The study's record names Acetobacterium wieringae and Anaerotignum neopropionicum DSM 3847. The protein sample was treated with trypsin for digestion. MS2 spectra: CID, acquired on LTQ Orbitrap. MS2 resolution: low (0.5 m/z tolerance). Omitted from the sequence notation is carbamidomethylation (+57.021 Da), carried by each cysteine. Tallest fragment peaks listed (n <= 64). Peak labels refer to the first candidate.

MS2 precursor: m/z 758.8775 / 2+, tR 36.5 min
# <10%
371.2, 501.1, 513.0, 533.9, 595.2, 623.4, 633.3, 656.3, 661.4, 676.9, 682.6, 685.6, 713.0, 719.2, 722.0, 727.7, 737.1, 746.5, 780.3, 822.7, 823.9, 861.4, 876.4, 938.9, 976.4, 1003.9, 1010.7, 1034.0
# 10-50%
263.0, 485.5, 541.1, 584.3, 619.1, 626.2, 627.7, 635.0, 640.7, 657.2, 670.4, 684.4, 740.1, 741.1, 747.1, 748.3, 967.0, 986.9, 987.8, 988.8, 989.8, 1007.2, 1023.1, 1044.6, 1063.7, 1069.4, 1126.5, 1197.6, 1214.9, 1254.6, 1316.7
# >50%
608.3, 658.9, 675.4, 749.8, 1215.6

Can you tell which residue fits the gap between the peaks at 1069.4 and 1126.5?
The match is glycine (G): gap 57.1, residue mass 57.0.

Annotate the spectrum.
263.0,y(2)
371.2,a(4)
595.2,y(5)
608.3,y(11)²⁺
623.4,b(6)-H2O
658.9,y(12)²⁺
684.4,b(13)²⁺
749.8,prec-H2O²⁺
876.4,y(8)
1069.4,b(10)
1126.5,b(11)
1197.6,y(11)-H2O
1215.6,y(11)
1254.6,b(12)
1316.7,y(12)

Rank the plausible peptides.
TVTPELSGHFGQIM - 99%

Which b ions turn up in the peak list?
b10, b11, b12 and b13.

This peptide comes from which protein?
Pyruvate, phosphate dikinase (ppdK_1, A0A1F2PIZ1, Acetobacterium wieringae), residues 512 to 525; it is shared, with other genes numbering 1.